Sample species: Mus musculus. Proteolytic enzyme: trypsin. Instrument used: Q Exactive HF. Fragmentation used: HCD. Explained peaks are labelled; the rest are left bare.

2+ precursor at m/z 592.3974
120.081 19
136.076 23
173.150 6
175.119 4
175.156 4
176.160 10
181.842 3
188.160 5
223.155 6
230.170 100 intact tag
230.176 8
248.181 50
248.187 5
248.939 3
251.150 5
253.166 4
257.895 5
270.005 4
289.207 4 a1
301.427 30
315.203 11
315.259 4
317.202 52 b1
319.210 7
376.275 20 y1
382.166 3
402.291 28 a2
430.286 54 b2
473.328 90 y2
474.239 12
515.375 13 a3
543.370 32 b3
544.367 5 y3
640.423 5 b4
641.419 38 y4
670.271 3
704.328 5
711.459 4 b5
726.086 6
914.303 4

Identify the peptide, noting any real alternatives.
[TMT6plex]-SLLPAPK[TMT6plex]
Confidence in the match: 0.99